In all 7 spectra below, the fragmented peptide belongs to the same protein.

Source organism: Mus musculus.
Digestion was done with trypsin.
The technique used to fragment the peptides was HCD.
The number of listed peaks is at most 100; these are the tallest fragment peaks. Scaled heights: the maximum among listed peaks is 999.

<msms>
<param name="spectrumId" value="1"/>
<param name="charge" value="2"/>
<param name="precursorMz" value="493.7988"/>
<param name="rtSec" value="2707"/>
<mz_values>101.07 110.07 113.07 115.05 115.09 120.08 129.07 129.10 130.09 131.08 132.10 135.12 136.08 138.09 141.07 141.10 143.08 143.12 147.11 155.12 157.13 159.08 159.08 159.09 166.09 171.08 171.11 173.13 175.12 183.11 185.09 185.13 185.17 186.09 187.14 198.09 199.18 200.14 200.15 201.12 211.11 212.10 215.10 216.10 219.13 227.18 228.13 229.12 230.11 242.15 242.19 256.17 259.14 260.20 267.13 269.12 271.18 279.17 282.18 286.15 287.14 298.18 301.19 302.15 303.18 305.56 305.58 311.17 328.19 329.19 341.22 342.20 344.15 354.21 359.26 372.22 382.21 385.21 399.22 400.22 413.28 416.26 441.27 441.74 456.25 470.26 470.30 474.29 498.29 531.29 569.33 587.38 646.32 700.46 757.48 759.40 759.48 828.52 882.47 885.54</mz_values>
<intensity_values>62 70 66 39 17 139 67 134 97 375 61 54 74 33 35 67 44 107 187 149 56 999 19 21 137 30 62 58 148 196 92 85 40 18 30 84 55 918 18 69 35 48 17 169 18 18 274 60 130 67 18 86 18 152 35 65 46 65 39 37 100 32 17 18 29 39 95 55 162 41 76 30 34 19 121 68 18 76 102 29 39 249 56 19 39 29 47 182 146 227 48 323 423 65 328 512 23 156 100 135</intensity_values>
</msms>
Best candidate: TGAGIIDVIK
Assignment confidence: 99%
Alternatives: none close
Peak annotations:
m/z 147.11: y1
m/z 260.20: y2
m/z 359.26: y3
m/z 474.29: y4
m/z 587.38: y5
m/z 700.46: y6
m/z 757.48: y7
m/z 828.52: y8
m/z 885.54: y9
m/z 159.08: b2
m/z 230.11: b3
m/z 287.14: b4
m/z 400.22: b5
m/z 129.10: y1-H2O
m/z 130.09: y1-NH3
m/z 242.19: y2-H2O
m/z 141.07: b2-H2O
m/z 212.10: b3-H2O
m/z 269.12: b4-H2O
m/z 382.21: b5-H2O
m/z 131.08: a2
m/z 259.14: a4
m/z 372.22: a5
m/z 186.09: int(GAG)
m/z 242.15: int(AGI)
m/z 328.19: int(IDV)
m/z 342.20: int(IID)
m/z 399.22: int(GIID)
m/z 441.27: int(IIDV)

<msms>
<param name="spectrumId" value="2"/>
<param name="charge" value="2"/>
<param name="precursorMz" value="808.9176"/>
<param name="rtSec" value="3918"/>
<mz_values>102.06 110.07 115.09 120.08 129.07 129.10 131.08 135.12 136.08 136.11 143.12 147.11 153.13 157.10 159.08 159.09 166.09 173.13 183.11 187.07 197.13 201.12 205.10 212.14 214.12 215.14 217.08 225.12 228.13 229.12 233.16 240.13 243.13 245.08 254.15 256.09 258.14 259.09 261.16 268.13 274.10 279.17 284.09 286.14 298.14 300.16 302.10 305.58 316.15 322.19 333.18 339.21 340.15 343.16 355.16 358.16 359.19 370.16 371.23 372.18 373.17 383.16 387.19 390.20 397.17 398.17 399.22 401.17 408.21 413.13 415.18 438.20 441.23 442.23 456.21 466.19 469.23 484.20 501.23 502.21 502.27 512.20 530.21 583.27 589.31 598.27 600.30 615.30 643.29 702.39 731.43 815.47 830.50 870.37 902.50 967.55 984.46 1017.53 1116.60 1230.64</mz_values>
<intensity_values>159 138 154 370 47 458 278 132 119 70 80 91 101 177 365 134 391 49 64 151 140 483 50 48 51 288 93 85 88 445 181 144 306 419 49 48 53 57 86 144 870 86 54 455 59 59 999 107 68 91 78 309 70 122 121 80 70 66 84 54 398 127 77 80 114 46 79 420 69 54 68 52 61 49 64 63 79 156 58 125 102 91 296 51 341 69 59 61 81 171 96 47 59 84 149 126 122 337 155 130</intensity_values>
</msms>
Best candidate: SADLNVDSIISYWK(+6)
Assignment confidence: 99%
Alternatives: none close
Peak annotations:
m/z 153.13: y1
m/z 339.21: y2
m/z 502.27: y3
m/z 589.31: y4
m/z 702.39: y5
m/z 815.47: y6
m/z 902.50: y7
m/z 1017.53: y8
m/z 1116.60: y9
m/z 1230.64: y10
m/z 159.08: b2
m/z 274.10: b3
m/z 387.19: b4
m/z 501.23: b5
m/z 600.30: b6
m/z 135.12: y1-H2O
m/z 136.11: y1-NH3
m/z 322.19: y2-NH3
m/z 256.09: b3-H2O
m/z 484.20: b5-NH3
m/z 583.27: b6-NH3
m/z 131.08: a2
m/z 359.19: a4
m/z 298.14: int(DSI-H2O)
m/z 300.16: int(ADL)
m/z 316.15: int(DSI)
m/z 343.16: int(DLN)
m/z 442.23: int(DLNV)
m/z 136.08: immonium Y
m/z 159.09: immonium W

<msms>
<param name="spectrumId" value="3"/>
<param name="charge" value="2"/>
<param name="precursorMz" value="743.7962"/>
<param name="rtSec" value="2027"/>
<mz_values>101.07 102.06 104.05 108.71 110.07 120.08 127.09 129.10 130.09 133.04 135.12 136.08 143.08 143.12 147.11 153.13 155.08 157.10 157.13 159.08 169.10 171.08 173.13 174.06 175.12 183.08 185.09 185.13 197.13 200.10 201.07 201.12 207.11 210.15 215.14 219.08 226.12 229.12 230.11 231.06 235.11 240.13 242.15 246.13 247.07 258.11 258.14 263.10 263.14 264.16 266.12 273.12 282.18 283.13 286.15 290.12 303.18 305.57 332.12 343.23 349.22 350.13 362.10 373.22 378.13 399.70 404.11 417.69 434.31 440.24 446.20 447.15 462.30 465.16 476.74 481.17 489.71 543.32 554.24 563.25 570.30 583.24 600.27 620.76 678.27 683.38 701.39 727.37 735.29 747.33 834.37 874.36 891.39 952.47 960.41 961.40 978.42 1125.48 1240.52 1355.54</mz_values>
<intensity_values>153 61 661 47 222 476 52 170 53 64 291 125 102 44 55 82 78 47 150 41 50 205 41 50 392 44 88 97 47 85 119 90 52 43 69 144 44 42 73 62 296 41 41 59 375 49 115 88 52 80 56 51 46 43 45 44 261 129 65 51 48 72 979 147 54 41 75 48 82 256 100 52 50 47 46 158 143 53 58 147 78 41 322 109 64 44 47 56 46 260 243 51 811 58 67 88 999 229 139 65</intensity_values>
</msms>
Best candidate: MDDFSGSFC(cam)HQR
Assignment confidence: 99%
Alternatives: none close
Peak annotations:
m/z 175.12: y1
m/z 303.18: y2
m/z 440.24: y3
m/z 600.27: y4
m/z 747.33: y5
m/z 834.37: y6
m/z 417.69: y6++
m/z 891.39: y7
m/z 446.20: y7++
m/z 978.42: y8
m/z 489.71: y8++
m/z 1125.48: y9
m/z 563.25: y9++
m/z 1240.52: y10
m/z 620.76: y10++
m/z 1355.54: y11
m/z 678.27: y11++
m/z 247.07: b2
m/z 362.10: b3
m/z 286.15: y2-NH3
m/z 583.24: y4-NH3
m/z 874.36: y7-NH3
m/z 960.41: y8-H2O
m/z 961.40: y8-NH3
m/z 554.24: y9-H2O++
m/z 219.08: a2
m/z 735.29: parent-NH3++
m/z 207.11: int(FS-CO)
m/z 231.06: int(DD)
m/z 235.11: int(FS)
m/z 263.10: int(DF)
m/z 266.12: int(HQ)
m/z 332.12: int(DFS-H2O)
m/z 350.13: int(DFS)
m/z 378.13: int(DDF)
m/z 465.16: int(DDFS)
m/z 101.07: immonium Q
m/z 104.05: immonium M
m/z 110.07: immonium H
m/z 120.08: immonium F
m/z 133.04: immonium C(cam)

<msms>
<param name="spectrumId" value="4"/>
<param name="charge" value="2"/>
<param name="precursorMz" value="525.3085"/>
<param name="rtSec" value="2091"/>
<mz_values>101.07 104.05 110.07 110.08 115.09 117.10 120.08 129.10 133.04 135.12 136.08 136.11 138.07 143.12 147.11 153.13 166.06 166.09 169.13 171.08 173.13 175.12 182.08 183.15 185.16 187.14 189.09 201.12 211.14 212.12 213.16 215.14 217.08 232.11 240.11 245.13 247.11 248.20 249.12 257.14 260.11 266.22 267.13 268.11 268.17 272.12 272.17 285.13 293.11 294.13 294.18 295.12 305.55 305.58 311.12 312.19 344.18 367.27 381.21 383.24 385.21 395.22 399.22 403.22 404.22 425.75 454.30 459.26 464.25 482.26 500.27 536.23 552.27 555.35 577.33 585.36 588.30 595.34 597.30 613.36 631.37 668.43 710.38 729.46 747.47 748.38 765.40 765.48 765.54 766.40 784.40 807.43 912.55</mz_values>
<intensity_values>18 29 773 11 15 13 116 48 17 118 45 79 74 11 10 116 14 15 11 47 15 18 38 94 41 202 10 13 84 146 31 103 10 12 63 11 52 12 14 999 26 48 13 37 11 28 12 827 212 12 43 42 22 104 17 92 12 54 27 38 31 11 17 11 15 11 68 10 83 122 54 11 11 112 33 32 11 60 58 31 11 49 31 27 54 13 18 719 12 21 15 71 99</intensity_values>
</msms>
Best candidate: HFPLTSTLK(+6)
Assignment confidence: 99%
Alternatives: none close
Peak annotations:
m/z 153.13: y1
m/z 266.22: y2
m/z 367.27: y3
m/z 454.30: y4
m/z 555.35: y5
m/z 668.43: y6
m/z 765.48: y7
m/z 383.24: y7++
m/z 912.55: y8
m/z 285.13: b2
m/z 784.40: b7
m/z 135.12: y1-H2O
m/z 136.11: y1-NH3
m/z 248.20: y2-H2O
m/z 747.47: y7-H2O
m/z 257.14: a2
m/z 171.08: int(TS-H2O)
m/z 183.15: int(PL-CO)
m/z 187.14: int(LT-CO)
m/z 189.09: int(TS)
m/z 211.14: int(PL)
m/z 215.14: int(LT)
m/z 245.13: int(FP)
m/z 294.18: int(PLT-H2O)
m/z 312.19: int(PLT)
m/z 399.22: int(PLTS)
m/z 403.22: int(LTST)
m/z 459.26: int(FPLT)
m/z 500.27: int(PLTST)
m/z 613.36: int(PLTSTL)
m/z 110.07: immonium H
m/z 120.08: immonium F

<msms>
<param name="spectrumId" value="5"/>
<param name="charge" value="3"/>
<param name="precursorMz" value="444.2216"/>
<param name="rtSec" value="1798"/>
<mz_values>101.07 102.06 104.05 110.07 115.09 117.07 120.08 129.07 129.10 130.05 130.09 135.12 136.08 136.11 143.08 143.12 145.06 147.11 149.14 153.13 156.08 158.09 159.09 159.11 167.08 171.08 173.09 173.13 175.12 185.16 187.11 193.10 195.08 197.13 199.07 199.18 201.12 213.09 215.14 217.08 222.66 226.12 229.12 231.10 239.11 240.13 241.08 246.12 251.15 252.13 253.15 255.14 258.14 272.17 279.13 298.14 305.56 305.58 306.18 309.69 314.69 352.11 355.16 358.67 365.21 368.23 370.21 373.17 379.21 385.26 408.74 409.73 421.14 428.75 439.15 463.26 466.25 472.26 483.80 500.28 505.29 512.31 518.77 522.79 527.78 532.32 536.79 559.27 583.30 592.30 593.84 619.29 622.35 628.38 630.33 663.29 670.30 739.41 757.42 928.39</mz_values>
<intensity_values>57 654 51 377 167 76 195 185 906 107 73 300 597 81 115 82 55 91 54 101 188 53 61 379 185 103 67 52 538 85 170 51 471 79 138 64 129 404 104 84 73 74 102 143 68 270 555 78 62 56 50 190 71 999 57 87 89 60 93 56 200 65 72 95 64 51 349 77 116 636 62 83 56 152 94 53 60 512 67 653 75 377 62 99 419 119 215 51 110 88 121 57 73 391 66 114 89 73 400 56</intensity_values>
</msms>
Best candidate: EEESVEKDIPR
Assignment confidence: 99%
Alternatives: none close
Peak annotations:
m/z 175.12: y1
m/z 272.17: y2
m/z 385.26: y3
m/z 500.28: y4
m/z 628.38: y5
m/z 314.69: y5++
m/z 757.42: y6
m/z 379.21: y6++
m/z 428.75: y7++
m/z 472.26: y8++
m/z 536.79: y9++
m/z 158.09: y1-NH3
m/z 255.14: y2-NH3
m/z 368.23: y3-NH3
m/z 306.18: y5-NH3++
m/z 739.41: y6-H2O
m/z 370.21: y6-H2O++
m/z 463.26: y8-H2O++
m/z 527.78: y9-H2O++
m/z 592.30: y10-H2O++
m/z 241.08: b2-H2O
m/z 928.39: b8-H2O
m/z 102.06: a1
m/z 231.10: a2
m/z 159.11: int(SV-CO)
m/z 187.11: int(SV)
m/z 199.07: int(ES-H2O)
m/z 201.12: int(VE-CO)
m/z 217.08: int(ES)
m/z 229.12: int(VE)
m/z 240.13: int(EK-H2O)
m/z 258.14: int(EK)
m/z 355.16: int(EKD-H2O)
m/z 373.17: int(EKD)

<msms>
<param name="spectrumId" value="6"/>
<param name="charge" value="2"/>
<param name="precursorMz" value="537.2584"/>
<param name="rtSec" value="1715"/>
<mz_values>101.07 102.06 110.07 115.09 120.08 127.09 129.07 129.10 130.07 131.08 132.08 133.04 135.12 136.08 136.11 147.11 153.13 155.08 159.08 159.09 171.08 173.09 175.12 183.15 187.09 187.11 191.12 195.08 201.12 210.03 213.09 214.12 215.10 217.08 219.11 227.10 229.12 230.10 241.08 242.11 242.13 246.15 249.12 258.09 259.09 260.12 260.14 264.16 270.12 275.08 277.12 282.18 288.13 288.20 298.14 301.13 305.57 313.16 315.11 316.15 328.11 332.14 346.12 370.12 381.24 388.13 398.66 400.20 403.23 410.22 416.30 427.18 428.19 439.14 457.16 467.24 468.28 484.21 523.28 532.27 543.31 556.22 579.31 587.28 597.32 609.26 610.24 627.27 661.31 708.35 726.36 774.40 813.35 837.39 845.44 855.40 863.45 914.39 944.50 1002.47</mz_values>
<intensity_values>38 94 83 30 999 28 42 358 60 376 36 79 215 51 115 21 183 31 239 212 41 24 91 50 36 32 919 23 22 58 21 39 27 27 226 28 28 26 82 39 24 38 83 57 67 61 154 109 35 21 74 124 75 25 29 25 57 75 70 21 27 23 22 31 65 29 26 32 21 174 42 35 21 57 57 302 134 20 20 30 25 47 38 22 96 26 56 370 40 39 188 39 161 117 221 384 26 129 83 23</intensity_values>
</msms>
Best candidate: AFEEESVEK(+6)
Assignment confidence: 99%
Alternatives: none close
Peak annotations:
m/z 153.13: y1
m/z 282.18: y2
m/z 381.24: y3
m/z 468.28: y4
m/z 597.32: y5
m/z 726.36: y6
m/z 855.40: y7
m/z 1002.47: y8
m/z 219.11: b2
m/z 135.12: y1-H2O
m/z 136.11: y1-NH3
m/z 264.16: y2-H2O
m/z 579.31: y5-H2O
m/z 708.35: y6-H2O
m/z 837.39: y7-H2O
m/z 191.12: a2
m/z 298.14: int(ESV-H2O)
m/z 316.15: int(ESV)
m/z 328.11: int(EES-H2O)
m/z 346.12: int(EES)
m/z 370.12: int(EEE-H2O)
m/z 388.13: int(EEE)
m/z 102.06: immonium E
m/z 120.08: immonium F

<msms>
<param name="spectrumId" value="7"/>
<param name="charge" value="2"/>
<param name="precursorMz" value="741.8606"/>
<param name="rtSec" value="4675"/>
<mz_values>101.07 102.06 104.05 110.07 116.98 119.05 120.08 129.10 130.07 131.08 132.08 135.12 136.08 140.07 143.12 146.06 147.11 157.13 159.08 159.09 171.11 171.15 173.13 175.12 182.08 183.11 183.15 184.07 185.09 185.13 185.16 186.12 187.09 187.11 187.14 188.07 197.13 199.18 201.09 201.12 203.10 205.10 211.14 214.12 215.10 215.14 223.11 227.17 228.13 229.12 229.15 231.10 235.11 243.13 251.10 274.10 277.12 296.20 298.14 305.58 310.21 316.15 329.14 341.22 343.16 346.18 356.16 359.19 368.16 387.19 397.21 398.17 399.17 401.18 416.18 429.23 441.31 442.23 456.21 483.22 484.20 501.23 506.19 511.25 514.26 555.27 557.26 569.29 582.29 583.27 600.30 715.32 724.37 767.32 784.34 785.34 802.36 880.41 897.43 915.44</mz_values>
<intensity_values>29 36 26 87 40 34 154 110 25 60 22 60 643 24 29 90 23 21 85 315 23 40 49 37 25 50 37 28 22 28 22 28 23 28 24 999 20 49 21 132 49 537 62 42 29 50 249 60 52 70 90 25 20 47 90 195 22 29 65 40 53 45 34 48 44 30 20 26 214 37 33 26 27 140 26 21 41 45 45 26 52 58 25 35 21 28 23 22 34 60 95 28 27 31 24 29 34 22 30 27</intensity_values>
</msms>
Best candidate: SADLNVDSIISYW
Assignment confidence: 99%
Alternatives: none close
Peak annotations:
m/z 205.10: y1
m/z 368.16: y2
m/z 159.08: b2
m/z 274.10: b3
m/z 387.19: b4
m/z 501.23: b5
m/z 600.30: b6
m/z 715.32: b7
m/z 802.36: b8
m/z 915.44: b9
m/z 187.09: y1-H2O
m/z 483.22: b5-H2O
m/z 484.20: b5-NH3
m/z 582.29: b6-H2O
m/z 583.27: b6-NH3
m/z 784.34: b8-H2O
m/z 897.43: b9-H2O
m/z 131.08: a2
m/z 359.19: a4
m/z 298.14: int(DSI-H2O)
m/z 316.15: int(DSI)
m/z 329.14: int(NVD)
m/z 343.16: int(DLN)
m/z 416.18: int(NVDS)
m/z 429.23: int(DSII)
m/z 442.23: int(DLNV)
m/z 136.08: immonium Y
m/z 159.09: immonium W

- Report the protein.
  Chitinase-like protein 3 (Chil3, O35744).

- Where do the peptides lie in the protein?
  AFEEESVEK (165-173), EEESVEKDIPR (167-177), TGAGIIDVIK (183-192), SADLNVDSIISYW (238-250), SADLNVDSIISYWK (238-251), MDDFSGSFCHQR (364-375), HFPLTSTLK (376-384).

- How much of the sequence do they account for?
  Sequence coverage is 15% (58 of 398 residues).